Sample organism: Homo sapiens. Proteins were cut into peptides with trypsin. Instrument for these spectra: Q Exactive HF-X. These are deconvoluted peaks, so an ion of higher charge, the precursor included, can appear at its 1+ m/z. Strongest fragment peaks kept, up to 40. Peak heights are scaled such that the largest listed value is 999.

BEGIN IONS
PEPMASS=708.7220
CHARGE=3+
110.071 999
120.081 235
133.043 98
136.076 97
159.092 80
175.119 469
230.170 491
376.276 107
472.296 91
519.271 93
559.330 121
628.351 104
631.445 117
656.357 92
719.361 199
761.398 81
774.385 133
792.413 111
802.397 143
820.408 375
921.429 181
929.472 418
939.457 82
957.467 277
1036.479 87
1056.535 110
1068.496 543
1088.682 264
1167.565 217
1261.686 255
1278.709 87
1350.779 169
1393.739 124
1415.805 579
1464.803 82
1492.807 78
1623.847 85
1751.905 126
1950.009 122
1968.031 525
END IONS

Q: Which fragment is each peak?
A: {"175.12": "y1", "1088.68": "y7", "1350.78": "y9", "774.39": "b5", "1036.48": "b7", "1393.74": "b8", "1492.81": "b9", "1623.85": "b10", "1751.91": "b11", "1464.80": "a9", "120.08": "imm F", "230.17": "whole tag"}

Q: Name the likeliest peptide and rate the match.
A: [TMT6plex]-ATQEDFDK[TMT6plex]VMQVVR (confidence 99%)

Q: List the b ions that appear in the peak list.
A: b5, b7, b8, b9, b10 and b11.

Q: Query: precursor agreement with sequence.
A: The theoretical m/z is 708.7223, which gives an error of -0.4 ppm.